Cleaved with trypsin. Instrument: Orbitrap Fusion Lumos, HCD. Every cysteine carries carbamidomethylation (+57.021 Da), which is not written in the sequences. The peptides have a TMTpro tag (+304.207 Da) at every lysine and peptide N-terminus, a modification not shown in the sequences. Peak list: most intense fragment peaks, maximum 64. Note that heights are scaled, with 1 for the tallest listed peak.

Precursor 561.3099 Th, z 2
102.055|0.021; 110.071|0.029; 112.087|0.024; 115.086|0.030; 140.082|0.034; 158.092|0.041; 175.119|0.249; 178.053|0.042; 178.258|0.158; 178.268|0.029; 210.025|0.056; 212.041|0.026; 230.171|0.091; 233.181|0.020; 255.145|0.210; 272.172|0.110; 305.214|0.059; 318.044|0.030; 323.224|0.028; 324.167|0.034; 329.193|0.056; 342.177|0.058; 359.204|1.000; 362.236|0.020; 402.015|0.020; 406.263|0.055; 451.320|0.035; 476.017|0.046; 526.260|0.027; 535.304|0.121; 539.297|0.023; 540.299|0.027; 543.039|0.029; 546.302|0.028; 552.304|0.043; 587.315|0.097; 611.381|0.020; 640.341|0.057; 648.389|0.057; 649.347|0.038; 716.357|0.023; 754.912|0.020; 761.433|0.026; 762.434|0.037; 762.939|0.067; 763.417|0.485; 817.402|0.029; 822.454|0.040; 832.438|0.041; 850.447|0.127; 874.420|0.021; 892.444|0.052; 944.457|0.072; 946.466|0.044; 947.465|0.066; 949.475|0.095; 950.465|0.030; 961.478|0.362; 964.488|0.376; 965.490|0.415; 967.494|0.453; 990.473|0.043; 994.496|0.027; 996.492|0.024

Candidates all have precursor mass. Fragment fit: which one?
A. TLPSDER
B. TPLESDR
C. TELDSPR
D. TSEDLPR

Answer: C

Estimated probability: 99%
Ions assigned: y3 359.204 | b4 763.417 | y1 175.119 | y2-NH3 255.145 | b5 850.447 | b2 535.304 | y2 272.172 | y5 587.315 | cleaved tag 305.214 | y3-NH3 342.177 | b3 648.389 | b1 406.263 | parent-H2O^2 552.304 | y1-NH3 158.092 | b5-H2O 832.438 | a5 822.454 | immonium R-NH3 112.087 | y6 716.357 | immonium E 102.055